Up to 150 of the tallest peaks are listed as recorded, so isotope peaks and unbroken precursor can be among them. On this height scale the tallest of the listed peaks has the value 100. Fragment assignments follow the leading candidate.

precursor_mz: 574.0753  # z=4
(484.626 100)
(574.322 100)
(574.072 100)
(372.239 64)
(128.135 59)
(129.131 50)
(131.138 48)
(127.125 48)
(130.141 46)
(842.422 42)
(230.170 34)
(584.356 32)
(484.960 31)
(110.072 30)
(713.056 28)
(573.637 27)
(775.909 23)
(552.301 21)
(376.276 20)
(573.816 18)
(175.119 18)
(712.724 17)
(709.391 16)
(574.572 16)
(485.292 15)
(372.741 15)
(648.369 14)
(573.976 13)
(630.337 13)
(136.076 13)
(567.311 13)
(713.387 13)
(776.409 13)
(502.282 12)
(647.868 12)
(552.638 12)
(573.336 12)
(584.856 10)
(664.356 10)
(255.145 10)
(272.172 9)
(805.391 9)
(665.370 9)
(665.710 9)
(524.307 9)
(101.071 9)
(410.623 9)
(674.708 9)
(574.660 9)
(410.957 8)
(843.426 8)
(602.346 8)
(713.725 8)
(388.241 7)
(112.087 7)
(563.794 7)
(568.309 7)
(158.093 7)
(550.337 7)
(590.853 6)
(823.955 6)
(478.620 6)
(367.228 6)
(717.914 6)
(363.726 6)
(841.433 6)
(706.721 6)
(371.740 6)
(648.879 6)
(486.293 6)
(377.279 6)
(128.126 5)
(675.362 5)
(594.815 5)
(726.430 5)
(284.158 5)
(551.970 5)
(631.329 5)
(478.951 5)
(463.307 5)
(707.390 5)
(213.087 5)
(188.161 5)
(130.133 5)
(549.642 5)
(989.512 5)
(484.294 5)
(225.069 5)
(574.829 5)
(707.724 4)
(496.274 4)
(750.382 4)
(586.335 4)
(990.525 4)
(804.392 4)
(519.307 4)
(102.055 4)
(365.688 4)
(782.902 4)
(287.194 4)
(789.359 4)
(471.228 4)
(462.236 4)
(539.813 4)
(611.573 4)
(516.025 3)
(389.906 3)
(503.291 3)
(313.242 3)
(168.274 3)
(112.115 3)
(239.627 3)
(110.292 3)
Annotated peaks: immonium Q (101.07) | immonium R-NH3 (112.09) | reporter (127.13) | reporter (128.13) | reporter (128.14) | reporter (129.13) | reporter (130.13) | reporter (130.14) | reporter (131.14) | y1-NH3 (158.09) | y1 (175.12) | int. PD (213.09) | tag ion (230.17) | y2-NH3 (255.15) | y2 (272.17) | b1 (287.19) | y4-NH3^2+ (363.73) | y4^2+ (372.24) | y4^2+ 13C (372.74) | b2 (388.24) | y8^3+ (389.91) | y10^3+ (484.63) | y10^3+ 13C (484.96) | y10^3+ 13C2 (485.29) | b3 (502.28) | b8^2+ (563.79) | precursor^4+ (574.07) | precursor^4+ 13C (574.32) | precursor^4+ 13C2 (574.57) | y8^2+ (584.36) | y8^2+ 13C (584.86) | a4 (602.35) | b4 (630.34) | b14^3+ (674.71) | y10^2+ (726.43) | b12^2+ (775.91) | b12^2+ 13C (776.41) | y12-NH3^2+ (823.96) | b6 (842.42) | b6 13C (843.43)
Peptide call: (tmt)-GTNQPDQRPVLN(deam)NK(tmt)PR, probability 98%
Modifications: a TMT 6/10/11-plex tag on the N-terminus, deamidation on N12 and a TMT 6/10/11-plex tag on K14; Elemental formula: C92[13C]8H167N29[15N]2O30; Precursor error: +0.7 ppm; Matched intensity: 63%; Bonds covered: 9 of 15; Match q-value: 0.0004

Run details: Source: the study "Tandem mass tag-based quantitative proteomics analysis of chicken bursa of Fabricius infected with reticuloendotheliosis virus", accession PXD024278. The biological source of the sample is Gallus gallus. The sample: strain: specific-pathogen-free chicken; material: bursa of Fabricius; fraction: 5. Proteins were proteolysed with trypsin. Data were collected with HCD fragmentation on Q Exactive Plus.